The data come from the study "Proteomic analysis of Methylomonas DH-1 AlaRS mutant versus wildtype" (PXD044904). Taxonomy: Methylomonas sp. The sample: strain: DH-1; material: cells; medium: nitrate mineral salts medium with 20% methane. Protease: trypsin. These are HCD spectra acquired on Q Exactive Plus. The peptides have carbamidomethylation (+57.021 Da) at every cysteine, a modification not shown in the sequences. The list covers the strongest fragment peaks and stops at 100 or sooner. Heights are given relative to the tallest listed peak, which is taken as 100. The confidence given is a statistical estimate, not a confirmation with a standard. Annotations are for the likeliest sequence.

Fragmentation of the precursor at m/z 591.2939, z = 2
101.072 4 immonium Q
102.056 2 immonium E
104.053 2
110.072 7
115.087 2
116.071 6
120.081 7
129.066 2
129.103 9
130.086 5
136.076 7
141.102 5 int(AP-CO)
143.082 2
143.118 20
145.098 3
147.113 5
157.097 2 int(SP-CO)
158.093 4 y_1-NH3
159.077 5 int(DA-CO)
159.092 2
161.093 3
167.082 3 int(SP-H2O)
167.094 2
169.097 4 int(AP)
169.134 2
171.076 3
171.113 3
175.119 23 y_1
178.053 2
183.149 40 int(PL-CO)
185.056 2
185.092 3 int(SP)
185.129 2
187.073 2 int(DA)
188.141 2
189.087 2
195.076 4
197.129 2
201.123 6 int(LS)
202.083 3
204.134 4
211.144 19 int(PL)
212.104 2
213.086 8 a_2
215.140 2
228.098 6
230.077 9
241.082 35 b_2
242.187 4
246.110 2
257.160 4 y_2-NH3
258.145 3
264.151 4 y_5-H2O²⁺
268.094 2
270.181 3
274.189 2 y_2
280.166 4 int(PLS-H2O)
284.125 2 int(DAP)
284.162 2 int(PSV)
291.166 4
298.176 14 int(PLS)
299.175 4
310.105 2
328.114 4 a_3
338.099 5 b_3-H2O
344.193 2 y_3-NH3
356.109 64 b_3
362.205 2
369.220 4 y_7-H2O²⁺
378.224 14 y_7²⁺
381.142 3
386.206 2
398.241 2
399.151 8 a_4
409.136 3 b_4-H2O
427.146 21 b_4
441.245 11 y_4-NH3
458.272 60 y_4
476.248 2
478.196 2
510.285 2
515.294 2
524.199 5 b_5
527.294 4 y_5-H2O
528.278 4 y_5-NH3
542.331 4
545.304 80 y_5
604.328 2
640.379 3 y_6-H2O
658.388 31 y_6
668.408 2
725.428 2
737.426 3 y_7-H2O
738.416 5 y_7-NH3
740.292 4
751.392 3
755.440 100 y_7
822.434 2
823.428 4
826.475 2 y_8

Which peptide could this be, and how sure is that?
#1 [Gln->pyro-Glu]-QEDAPLSPSVR - confident, 99%